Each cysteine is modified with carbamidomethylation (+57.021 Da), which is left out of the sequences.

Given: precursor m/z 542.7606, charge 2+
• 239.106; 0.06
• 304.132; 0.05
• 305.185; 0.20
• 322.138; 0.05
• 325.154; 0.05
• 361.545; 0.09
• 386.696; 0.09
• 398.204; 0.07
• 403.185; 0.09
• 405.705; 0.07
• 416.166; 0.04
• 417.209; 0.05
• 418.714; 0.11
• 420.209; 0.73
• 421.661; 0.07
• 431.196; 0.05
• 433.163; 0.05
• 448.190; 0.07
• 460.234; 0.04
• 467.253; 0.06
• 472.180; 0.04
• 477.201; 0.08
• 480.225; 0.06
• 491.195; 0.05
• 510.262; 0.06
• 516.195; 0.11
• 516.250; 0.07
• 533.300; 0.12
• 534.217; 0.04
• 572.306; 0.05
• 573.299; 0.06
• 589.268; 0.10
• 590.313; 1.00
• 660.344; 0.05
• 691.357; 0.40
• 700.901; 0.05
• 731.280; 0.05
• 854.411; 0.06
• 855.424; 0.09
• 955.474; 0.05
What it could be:
  ETYTGIN(deam)GTK (prob. 0.99)
Theoretical neutral mass: 1083.5084 Da
Error: -1.6 ppm
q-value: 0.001
From protein: Beta-xylanase (Cthe_0912, A3DDW7)
Precursor neutral mass: 1083.507 Da
Residues the ladder does not order: G8-K10
Labelled peaks: y3 (305.185), y4 (420.209), y5 (533.300), y6 (590.313), y7 (691.357), y8 (854.411), y9 (955.474), y4-NH3 (403.185), y6-H2O (572.306), y6-NH3 (573.299), y8-H2O²⁺ (418.714), b4-H2O (477.201), b5-H2O (534.217), int(YTG-H2O) (304.132), int(YTG) (322.138)

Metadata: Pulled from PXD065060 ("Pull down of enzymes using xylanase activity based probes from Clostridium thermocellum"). Species sampled: Acetivibrio thermocellus DSM 2360. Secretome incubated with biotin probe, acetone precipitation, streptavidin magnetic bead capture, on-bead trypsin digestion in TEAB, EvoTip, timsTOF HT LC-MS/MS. Sample details: strain: DSM 2360; material: secretome; medium: MTC medium with cellobiose. Peptides were generated by digestion with trypsin. The instrument used was timsTOF HT.